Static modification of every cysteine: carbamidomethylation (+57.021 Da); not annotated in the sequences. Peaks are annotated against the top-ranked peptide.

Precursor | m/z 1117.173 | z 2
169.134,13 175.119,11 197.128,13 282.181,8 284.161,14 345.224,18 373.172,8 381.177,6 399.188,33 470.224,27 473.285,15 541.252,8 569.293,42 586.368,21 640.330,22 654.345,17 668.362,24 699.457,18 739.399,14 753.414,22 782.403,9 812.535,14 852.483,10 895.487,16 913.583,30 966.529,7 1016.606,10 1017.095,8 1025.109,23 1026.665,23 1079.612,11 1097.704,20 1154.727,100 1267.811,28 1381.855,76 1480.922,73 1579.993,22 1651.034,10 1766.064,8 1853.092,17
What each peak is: 175.119 [y1], 345.224 [y3], 473.285 [y4], 586.368 [y5], 699.457 [y6], 812.535 [y7], 913.583 [y8], 1026.665 [y9], 1097.704 [y10], 1154.727 [y11], 1267.811 [y12], 1381.855 [y13], 1480.922 [y14], 1579.993 [y15], 1651.034 [y16], 1766.064 [y17], 1853.092 [y18], 1025.109 [y20++], 282.181 [b3], 654.345 [b7], 753.414 [b8], 852.483 [b9], 966.529 [b10], 1079.612 [b11], 169.134 [int PV-CO], 197.128 [int PV], 284.161 [int PVS], 373.172 [int VSDA], 399.188 [int PVSD], 470.224 [int PVSDA], 569.293 [int PVSDAV]
Match: AIPVSDAVVNLGALTLLLQGLR (confidence 0.99)
PTMs: none
Elemental formula: C101H177N27O29
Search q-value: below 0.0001
Stretches of unproven order: A1-I2, G20-L21

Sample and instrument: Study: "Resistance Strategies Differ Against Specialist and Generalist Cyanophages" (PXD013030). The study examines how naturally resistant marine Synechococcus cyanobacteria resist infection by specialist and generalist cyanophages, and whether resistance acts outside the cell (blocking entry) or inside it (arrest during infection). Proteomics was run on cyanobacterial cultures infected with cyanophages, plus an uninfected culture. Sample details: organism: Synechococcus; treatment: cyanophage infection. Enzymatic digestion was performed using trypsin. Acquired on Q Exactive with HCD.